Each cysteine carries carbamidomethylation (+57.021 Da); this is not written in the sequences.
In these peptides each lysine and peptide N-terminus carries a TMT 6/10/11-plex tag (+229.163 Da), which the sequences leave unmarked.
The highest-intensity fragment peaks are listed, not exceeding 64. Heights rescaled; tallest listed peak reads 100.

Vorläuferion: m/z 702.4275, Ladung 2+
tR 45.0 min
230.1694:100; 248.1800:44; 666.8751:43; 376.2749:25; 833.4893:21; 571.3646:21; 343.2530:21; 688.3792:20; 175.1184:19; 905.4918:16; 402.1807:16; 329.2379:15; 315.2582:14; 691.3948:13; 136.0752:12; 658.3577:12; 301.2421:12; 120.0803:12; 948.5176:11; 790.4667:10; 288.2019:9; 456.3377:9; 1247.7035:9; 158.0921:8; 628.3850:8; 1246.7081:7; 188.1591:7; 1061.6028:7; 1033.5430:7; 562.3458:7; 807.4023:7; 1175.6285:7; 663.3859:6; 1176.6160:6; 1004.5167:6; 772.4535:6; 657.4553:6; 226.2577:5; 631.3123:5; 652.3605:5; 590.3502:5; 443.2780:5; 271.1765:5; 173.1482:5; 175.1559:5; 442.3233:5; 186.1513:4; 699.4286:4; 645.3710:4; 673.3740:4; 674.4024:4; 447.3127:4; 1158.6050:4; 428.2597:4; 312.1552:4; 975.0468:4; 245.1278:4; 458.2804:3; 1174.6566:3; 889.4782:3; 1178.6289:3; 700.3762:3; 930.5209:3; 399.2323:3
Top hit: IIDGLTGEK (high, 99%)
Modified residues: only the fixed ones
Molecular formula: C57[13C]8H112N12[15N]2O19
Share of listed intensity explained: 36%
Cleavages seen: 6 of 8
Measured neutral mass: 1402.840 Da
Order taken from the database: T6-E8
Annotated peaks:
230.1694 tag ion
315.2582 a1
343.2530 b1
376.2749 y1
456.3377 b2
571.3646 b3
628.3850 b4
645.3710 y4-H2O
663.3859 y4
833.4893 y6
948.5176 y7
1061.6028 y8

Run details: The specimen is from Homo sapiens. Conditions of this sample: strain: SaOS-2; material: osteosarcoma cells; tmt mix: MST4 overexpression and empty vector control, three replicates each. Protein digestion was performed with trypsin. Run on Orbitrap Fusion, fragmented with HCD.